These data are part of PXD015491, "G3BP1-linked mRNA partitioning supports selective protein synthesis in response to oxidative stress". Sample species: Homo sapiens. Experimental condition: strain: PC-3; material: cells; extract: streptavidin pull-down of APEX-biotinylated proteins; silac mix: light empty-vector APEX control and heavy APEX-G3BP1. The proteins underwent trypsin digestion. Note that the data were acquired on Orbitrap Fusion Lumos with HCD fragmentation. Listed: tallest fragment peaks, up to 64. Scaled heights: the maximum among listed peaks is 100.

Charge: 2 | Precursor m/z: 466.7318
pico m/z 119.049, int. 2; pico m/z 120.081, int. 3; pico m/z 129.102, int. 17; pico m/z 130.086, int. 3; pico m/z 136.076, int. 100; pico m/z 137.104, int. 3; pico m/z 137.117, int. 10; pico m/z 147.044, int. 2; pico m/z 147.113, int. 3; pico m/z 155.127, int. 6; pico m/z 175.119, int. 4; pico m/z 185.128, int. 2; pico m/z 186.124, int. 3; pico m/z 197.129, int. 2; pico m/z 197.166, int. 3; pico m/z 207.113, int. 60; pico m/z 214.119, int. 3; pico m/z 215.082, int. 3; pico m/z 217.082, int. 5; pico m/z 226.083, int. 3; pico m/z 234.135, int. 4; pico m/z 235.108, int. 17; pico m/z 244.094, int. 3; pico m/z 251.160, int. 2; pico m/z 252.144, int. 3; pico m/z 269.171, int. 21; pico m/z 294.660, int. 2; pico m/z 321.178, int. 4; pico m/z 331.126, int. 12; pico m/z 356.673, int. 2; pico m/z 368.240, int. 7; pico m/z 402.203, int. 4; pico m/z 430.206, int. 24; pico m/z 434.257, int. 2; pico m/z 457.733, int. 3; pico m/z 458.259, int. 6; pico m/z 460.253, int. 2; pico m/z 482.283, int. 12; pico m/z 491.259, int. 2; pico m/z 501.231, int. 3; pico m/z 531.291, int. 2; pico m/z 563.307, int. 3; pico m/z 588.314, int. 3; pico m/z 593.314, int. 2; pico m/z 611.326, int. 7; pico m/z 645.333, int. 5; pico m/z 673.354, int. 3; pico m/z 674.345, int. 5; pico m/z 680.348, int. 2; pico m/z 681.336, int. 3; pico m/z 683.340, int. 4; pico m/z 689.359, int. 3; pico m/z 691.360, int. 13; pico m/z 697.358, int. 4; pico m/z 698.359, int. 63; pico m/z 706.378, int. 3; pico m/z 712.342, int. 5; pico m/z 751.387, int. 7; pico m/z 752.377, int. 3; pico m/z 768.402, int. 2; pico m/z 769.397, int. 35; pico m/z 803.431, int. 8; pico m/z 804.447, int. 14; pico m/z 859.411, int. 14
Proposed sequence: YASENVNK(+8)
How sure: very strong
Could also be: n/a
Mods: a heavy SILAC label on K8
Elemental formula: C33[13C]6H61N9[15N]2O15
Monoisotopic mass: 931.4491 Da
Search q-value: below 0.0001
Observed mass: 931.449 Da
Order not shown by the fragments: none
Matched peaks: 155.127 -> y1, 269.171 -> y2, 368.240 -> y3, 482.283 -> y4, 611.326 -> y5, 698.359 -> y6, 769.397 -> y7, 235.108 -> b2, 137.117 -> y1-H2O, 251.160 -> y2-H2O, 252.144 -> y2-NH3, 593.314 -> y5-H2O, 680.348 -> y6-H2O, 681.336 -> y6-NH3, 751.387 -> y7-H2O, 207.113 -> a2, 457.733 -> parent-H2O++, 186.124 -> internal-NV-CO, 214.119 -> internal-NV, 217.082 -> internal-SE, 226.083 -> internal-EN-H2O, 244.094 -> internal-EN, 331.126 -> internal-SEN, 136.076 -> Y immonium